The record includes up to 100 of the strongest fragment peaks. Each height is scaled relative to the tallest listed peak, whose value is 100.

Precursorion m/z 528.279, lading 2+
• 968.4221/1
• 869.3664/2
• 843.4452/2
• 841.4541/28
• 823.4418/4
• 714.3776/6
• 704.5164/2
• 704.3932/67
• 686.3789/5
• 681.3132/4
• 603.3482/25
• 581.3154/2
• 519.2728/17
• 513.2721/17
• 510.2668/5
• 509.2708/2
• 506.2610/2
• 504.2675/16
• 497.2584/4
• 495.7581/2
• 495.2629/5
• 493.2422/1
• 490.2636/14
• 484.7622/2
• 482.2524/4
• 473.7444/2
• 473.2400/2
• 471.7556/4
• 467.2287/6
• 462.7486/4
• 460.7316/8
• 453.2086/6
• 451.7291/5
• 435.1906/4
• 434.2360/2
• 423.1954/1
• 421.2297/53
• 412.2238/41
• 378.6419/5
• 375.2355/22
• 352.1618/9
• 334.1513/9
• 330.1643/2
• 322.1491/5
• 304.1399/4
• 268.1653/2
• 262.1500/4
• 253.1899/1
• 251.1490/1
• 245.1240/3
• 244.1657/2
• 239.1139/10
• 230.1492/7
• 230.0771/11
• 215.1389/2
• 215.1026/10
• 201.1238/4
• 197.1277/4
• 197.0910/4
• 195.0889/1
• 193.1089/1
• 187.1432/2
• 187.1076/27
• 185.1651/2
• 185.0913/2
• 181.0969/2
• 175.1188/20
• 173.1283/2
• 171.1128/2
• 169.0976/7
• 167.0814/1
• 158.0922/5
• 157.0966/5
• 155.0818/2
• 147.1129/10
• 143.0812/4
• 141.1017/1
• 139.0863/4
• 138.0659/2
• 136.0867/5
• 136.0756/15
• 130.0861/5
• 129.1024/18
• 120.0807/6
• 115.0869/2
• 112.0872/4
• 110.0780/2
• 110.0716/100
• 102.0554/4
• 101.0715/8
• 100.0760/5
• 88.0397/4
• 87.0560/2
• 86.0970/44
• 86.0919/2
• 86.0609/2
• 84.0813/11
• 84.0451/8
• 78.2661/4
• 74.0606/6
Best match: [Delta:H(2)C(2)]-STHTLDLSR
Chance of being right: 0.85
Calculated mass: 1054.5407 Da | Matched intensity: 67% | Cleavages seen: 8 of 8 | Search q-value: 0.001 | From protein: Galectin-3-binding protein (LGALS3BP, Q08380) | Taxon: Homo sapiens | Stretches of unproven order: none
Assigned peaks: 74.0606: T immonium; 86.0609: a1; 86.0970: L/I immonium; 88.0397: D immonium; 110.0716: H immonium; 112.0872: R-NH3 immonium; 158.0922: y1-NH3; 173.1283: int. LS-CO; 175.1188: y1; 187.1076: a2; 187.1432: int. TL-CO; 197.0910: b2-H2O; 197.1277: int. TL-H2O; 201.1238: int. LS; 215.1026: b2; 215.1389: int. TL; 239.1139: int. TH; 245.1240: y2-NH3; 262.1500: y2; 330.1643: int. TLD; 334.1513: b3-H2O; 352.1618: b3; 375.2355: y3; 412.2238: y7-H2O++; 421.2297: y7++; 453.2086: b4; 462.7486: y8-H2O++; 471.7556: y8++; 473.2400: y4-NH3; 490.2636: y4; 519.2728: prec-H2O++; 603.3482: y5; 681.3132: b6; 686.3789: y6-H2O; 704.3932: y6; 823.4418: y7-H2O; 841.4541: y7

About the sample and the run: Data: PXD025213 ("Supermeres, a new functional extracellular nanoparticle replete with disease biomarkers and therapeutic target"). The specimen is from Homo sapiens. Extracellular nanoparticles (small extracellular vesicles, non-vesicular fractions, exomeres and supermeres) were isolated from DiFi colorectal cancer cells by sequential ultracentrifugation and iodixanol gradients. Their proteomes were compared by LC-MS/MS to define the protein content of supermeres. Enzyme used for proteolysis: trypsin. How were the spectra acquired? On Q Exactive Plus, using HCD.